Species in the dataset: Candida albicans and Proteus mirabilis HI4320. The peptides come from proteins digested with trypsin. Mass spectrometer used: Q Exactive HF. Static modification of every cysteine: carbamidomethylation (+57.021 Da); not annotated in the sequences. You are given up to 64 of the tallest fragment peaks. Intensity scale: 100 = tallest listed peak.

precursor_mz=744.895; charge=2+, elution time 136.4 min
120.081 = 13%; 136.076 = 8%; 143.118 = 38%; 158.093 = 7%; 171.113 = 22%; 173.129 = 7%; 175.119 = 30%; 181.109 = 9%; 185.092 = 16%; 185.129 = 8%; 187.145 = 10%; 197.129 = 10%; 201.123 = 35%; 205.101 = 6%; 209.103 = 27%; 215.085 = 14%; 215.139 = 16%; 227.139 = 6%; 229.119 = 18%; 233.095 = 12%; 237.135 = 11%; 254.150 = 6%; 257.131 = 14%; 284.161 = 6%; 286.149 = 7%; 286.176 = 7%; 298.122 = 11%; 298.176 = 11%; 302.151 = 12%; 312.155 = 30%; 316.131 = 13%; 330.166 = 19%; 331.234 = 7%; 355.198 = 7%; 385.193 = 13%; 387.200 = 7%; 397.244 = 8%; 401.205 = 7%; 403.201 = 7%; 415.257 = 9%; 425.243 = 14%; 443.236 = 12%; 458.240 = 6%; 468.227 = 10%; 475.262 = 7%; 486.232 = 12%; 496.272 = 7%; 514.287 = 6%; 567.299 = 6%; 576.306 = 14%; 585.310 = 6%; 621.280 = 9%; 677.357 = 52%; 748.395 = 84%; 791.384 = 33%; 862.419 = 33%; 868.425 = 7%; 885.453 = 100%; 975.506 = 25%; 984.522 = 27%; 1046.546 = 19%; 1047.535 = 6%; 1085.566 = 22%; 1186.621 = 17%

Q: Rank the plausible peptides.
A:
1) DITLALAGICQASR - 0.99

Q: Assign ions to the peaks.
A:
158.093,y1-NH3
175.119,y1
201.123,a2
229.119,b2
286.176,int(TLA)
312.155,b3-H2O
330.166,b3
425.243,b4-H2O
443.236,y4-H2O
496.272,b5-H2O
514.287,b5
621.280,y5
791.384,y7
862.419,y8
975.506,y9
1046.546,y10